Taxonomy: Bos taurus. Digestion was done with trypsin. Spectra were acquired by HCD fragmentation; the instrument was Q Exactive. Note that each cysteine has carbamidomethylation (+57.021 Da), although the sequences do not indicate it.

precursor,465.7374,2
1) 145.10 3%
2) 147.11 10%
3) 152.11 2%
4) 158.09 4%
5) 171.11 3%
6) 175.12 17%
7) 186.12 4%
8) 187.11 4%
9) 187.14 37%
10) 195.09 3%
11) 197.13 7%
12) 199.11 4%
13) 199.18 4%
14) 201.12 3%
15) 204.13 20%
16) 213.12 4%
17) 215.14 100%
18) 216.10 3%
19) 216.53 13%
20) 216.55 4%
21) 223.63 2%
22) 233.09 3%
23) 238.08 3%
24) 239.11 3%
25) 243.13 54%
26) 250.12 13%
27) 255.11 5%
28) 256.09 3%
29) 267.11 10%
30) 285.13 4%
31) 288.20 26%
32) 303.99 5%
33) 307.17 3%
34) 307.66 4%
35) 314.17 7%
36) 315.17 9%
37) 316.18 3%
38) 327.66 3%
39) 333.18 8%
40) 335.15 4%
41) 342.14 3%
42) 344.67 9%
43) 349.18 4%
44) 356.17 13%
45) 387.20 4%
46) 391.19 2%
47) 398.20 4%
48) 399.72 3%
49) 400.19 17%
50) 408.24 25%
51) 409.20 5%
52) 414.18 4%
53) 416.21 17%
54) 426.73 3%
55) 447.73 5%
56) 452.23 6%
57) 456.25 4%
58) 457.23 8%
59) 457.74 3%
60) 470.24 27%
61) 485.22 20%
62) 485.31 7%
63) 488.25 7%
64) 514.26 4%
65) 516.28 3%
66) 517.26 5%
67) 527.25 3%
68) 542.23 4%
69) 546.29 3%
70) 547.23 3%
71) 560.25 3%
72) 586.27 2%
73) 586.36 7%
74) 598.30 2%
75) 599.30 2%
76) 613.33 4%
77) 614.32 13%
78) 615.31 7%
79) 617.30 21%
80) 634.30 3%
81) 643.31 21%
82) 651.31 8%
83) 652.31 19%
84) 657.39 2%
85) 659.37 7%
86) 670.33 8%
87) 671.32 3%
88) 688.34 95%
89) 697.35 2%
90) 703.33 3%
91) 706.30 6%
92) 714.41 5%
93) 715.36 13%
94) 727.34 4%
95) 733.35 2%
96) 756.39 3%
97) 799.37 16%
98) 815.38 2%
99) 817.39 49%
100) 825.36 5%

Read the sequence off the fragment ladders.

The precursor m/z of 465.7374 at charge 2+ translates to a neutral mass of 929.460 Da.

y ladder as read from the C-terminus, with water plus a proton (19.018) as the base:
y1 147.11: +128.09 = K
y2 204.13: +57.02 = G
y3 333.18: +129.05 = E
y4 470.24: +137.06 = H
y5 617.30: +147.06 = F
y6 688.34: +71.04 = A
y7 817.39: +129.05 = E
Subtracting the last y ion from MH+: 113.08 = L/I

Reading from the N-terminal end, the b series starts at a proton (1.007):
b2 243.13: +242.12 = a gap, perhaps E + L/I, or K + N
b3 314.17: +71.04 = A
b5 598.30: +284.13 = a gap, perhaps F + H
b6 727.34: +129.04 = E
The last b ion falls 185.12 short of MH+ minus water, which corresponds to a gap, perhaps G + K

Spectrum assigned to LEAFHEGK (calc. 929.461 Da). The masses do not tell L from I, so that choice is not read from the ladders.

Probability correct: 99%
Interpreted peaks: 147.11 y_1, 186.12 y_2-H2O, 187.11 y_2-NH3, 204.13 y_2, 215.14 a_2, 239.11 int HE-CO, 243.13 b_2, 267.11 int HE, 285.13 int FH, 314.17 b_3, 315.17 y_3-H2O, 333.18 y_3, 344.67 y_6++, 356.17 int AFH, 400.19 y_7-H2O++, 409.20 y_7++, 414.18 int FHE, 452.23 y_4-H2O, 457.23 precursor-NH3++, 470.24 y_4, 485.22 int EAFH, 598.30 b_5, 617.30 y_5, 670.33 y_6-H2O, 688.34 y_6, 727.34 b_6, 799.37 y_7-H2O, 817.39 y_7